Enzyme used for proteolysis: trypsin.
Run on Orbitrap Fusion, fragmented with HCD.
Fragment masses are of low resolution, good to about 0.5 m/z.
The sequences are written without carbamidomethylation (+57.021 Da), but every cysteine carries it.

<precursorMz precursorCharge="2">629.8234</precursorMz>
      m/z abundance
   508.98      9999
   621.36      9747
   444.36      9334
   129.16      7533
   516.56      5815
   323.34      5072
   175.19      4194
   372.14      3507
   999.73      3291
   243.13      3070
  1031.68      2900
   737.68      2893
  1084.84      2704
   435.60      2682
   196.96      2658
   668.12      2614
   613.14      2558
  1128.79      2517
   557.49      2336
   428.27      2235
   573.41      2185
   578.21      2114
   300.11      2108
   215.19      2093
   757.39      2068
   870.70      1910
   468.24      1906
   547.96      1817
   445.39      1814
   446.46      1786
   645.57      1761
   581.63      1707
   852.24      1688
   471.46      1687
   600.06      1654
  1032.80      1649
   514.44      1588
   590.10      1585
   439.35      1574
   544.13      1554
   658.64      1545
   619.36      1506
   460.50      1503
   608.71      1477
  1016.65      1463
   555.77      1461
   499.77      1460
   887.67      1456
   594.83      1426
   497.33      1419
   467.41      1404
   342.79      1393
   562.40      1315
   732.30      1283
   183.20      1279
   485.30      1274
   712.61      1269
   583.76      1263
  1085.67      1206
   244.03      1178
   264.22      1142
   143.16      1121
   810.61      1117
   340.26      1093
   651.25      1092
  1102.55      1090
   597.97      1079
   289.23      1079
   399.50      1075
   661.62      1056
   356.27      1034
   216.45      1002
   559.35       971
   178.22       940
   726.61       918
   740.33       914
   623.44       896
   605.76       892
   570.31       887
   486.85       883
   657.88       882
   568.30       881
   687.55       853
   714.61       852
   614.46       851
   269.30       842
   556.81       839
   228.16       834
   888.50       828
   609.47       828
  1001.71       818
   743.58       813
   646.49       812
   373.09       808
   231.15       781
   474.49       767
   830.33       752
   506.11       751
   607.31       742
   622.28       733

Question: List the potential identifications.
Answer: IEELEAENRR
Confidence in the match: 0.99

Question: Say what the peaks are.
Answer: {"y1": 175.19, "y5++": 323.34, "y7": 887.67, "y7++": 444.36, "y8": 1016.65, "y8++": 508.98, "y9++": 573.41, "b2": 243.13, "b3": 372.14, "b4": 485.30, "b5": 614.46, "y3-NH3": 428.27, "b4-H2O": 467.41, "a2": 215.19, "b3 isotope": 373.09, "y7 isotope": 888.50}

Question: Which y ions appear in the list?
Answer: y1, y5, y7, y8 and y9.